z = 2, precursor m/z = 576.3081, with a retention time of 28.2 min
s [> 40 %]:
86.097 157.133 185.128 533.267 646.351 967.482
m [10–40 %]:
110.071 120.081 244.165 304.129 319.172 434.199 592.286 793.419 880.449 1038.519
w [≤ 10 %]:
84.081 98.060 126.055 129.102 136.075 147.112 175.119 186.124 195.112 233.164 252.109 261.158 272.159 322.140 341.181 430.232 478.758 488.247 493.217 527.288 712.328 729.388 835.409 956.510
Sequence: LASSFIVDGSR (0.99)
PTMs: none
Error: +3.0 ppm
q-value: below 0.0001
Taxon: Nezara viridula
Residues the ladder does not order: G9-S10
Peak annotations: 175.119 (y1+) | 319.172 (y3+) | 434.199 (y4+) | 533.267 (y5+) | 646.351 (y6+) | 793.419 (y7+) | 880.449 (y8+) | 967.482 (y9+) | 1038.519 (y10+) | 185.128 (b2+) | 272.159 (b3+) | 341.181 (b4-H2O+) | 488.247 (b5-H2O+) | 157.133 (a2+) | 244.165 (a3+) | 233.164 (int. FI-CO) | 261.158 (int. FI) | 304.129 (int. SSF-H2O) | 322.140 (int. SSF) | 86.097 (immonium L/I) | 120.081 (immonium F)

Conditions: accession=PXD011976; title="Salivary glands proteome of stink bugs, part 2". Species: Nezara viridula. Enzymatic digestion was performed using trypsin. Mass spectrometer used: Q Exactive Plus.